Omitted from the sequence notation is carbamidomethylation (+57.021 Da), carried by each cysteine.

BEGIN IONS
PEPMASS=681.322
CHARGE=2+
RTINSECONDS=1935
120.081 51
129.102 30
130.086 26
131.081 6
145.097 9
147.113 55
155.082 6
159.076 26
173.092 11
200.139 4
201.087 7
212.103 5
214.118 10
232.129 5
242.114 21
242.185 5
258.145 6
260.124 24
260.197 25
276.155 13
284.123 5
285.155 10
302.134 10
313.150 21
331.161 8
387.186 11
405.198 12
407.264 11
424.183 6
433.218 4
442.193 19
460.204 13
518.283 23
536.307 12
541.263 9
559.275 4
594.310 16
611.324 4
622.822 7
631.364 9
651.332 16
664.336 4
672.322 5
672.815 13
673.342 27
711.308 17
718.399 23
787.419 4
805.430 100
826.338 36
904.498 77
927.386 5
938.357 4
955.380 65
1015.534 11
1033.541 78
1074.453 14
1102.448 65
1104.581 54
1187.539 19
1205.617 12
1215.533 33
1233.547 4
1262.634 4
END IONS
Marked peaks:
y1 +K: 147.113
y2 +L: 260.197
y3 +F: 407.264
y4 +E: 536.307
y5 +D: 651.332
b3 +RFE: 433.218
b5 +YD: 711.308
b6 +D: 826.338
b7 +E: 955.380
b8 +F: 1102.448
b9 +L: 1215.533
y1-18: 129.102
y1-17: 130.086
y2-18: 242.185
b7-17: 938.357
a7: 927.386
a8: 1074.453
a9: 1187.539
p-18(2+): 672.322
p-17(2+): 672.815
Imm-F: 120.081
Interpretation: RFEYDDEFLK
Certainty: secure, 99%
Monoisotopic mass: 1360.6299 Da
Explained intensity: 41%
Cleavages seen: 6 of 9
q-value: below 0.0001
Order not shown by the fragments: R1-E3, Y4-D5

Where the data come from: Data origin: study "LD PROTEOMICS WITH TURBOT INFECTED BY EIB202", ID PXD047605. The sample derives from Scophthalmus maximus. Experimental condition: material: liver lipid droplets; time: 48 hours post-injection; treatment: PBS injection (control). Protease used: trypsin. Mass spectrometer: Q Exactive HF. Fragmentation method: HCD.